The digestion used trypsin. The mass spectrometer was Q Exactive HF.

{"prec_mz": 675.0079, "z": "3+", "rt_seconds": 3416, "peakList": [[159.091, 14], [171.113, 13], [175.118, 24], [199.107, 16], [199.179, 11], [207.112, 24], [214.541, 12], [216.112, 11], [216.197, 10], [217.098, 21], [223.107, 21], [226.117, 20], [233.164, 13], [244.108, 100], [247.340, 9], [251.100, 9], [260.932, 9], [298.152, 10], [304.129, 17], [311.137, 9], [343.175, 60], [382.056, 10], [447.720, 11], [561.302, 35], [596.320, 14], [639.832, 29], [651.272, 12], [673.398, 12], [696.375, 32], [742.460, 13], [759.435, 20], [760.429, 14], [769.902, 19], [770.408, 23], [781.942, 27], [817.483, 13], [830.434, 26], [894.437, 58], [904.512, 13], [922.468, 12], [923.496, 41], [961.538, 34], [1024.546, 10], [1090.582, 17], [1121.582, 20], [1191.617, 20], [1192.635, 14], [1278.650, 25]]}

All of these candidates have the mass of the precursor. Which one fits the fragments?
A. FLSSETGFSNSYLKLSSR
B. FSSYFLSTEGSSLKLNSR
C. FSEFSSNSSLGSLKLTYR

(B)
Matched b and y ion counts: 1 for A, 11 for B and 2 for C.

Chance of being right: 99%
Assignments:
ion	m/z
y9	961.54
y13^2	696.38
y12^2	639.83
y12	1278.65
y1	175.12
a2	207.11
y14^2 iso1	770.41
b2-18	217.10
y11	1191.62
y14^2	769.90
b3-18	304.13
y10	1090.58
y11^2	596.32
y8	904.51
y7	817.48